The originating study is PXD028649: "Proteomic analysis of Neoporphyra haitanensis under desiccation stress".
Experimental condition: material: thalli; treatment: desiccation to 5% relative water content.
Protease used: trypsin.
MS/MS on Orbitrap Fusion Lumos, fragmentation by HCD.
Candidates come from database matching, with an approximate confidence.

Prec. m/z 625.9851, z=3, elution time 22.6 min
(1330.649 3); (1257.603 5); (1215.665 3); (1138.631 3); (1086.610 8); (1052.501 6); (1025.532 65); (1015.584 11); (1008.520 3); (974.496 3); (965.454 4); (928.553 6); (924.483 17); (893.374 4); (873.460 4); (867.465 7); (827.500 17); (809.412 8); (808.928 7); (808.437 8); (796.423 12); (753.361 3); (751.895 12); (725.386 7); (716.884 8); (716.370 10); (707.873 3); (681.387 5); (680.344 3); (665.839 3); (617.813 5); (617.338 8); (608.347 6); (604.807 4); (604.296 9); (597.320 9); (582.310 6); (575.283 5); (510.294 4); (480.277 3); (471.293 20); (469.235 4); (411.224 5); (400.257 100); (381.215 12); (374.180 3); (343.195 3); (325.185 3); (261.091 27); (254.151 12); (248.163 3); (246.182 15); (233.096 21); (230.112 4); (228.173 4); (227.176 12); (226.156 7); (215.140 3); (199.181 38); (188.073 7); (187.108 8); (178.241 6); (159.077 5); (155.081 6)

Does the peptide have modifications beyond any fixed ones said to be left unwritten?
None.

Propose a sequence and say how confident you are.
1) MEIATDEASTPIKQDVK (99%)

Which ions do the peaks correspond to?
{"y2+": 246.182, "y7+": 827.500, "y8+": 928.553, "y9+": 1015.584, "y10+": 1086.610, "y11+": 1215.665, "y12++": 665.839, "y13++": 716.370, "y14++": 751.895, "y15++": 808.437, "y16+++": 582.310, "b2+": 261.091, "b3+": 374.180, "y2-H2O+": 228.173, "y3-H2O+": 343.195, "a2+": 233.096}
Further peaks fit a co-eluting peptide: LITGAAQSVYTK/2 at m/z 626.35, with b2+ 227.176, y2+ 248.163, y3+ 411.224, y4+ 510.294, y6+ 725.386, y7+ 796.423, y8+ 867.465, y9+ 924.483, y10+ 1025.532